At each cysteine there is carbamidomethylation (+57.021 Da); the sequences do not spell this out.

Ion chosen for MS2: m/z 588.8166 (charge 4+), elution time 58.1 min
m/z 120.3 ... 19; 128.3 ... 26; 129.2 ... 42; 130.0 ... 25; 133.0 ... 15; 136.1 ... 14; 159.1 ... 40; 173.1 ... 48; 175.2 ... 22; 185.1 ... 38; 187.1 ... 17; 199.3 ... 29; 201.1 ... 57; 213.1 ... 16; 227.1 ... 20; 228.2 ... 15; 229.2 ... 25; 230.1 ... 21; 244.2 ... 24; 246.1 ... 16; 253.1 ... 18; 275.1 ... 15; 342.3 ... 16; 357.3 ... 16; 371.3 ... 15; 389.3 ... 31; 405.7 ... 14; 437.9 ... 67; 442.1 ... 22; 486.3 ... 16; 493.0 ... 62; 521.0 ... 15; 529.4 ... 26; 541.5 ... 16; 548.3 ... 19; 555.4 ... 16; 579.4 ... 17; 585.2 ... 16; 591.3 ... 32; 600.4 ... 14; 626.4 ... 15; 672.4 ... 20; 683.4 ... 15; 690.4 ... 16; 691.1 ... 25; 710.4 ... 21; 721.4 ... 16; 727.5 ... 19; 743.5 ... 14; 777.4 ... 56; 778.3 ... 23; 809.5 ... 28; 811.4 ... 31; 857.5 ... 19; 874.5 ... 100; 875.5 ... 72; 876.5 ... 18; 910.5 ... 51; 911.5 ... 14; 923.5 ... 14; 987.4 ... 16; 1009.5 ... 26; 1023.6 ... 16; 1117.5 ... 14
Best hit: VTGFYKDVVLLDQPSVSDNKK, probability 98%
Monoisotopic mass: 2351.2373 Da
Precursor mass error: +0.0 ppm
Cleavages seen: 11 of 20
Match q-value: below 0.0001
Organism: Mycolicibacterium smegmatis
Precursor neutral mass: 2351.237 Da
Order not shown by the fragments: V1-T2, G3-D7, D12-Q13, S17-D18
Peaks accounted for:
  874.5 y8
  875.5 y8 13C
  437.9 y8++
  201.1 b2
  777.4 y7
  910.5 b8
  173.1 a2
  129.2 y1-H2O
  591.3 y5
  389.3 y3
  811.4 b7
  1009.5 b9
  778.3 y7 13C
  672.4 y12++ or y6-H2O
  857.5 y8-NH3
  690.4 y6
  486.3 y4-H2O
  275.1 y2
  1117.5 y10
  136.1 immonium Y
  911.5 b8 13C

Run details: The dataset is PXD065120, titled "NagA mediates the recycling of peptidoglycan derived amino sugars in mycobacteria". Material from Mycolicibacterium smegmatis was analysed. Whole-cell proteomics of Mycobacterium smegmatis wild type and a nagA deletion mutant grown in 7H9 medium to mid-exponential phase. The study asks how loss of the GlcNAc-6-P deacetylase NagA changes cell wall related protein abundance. The sample: material: whole cells; medium: Middlebrook 7H9; time: mid-exponential phase (OD600 0.8); genotype: wild type. The digest was prepared with trypsin. These spectra were measured on Orbitrap Fusion. Low-resolution MS/MS; allow 0.5 m/z on fragment masses.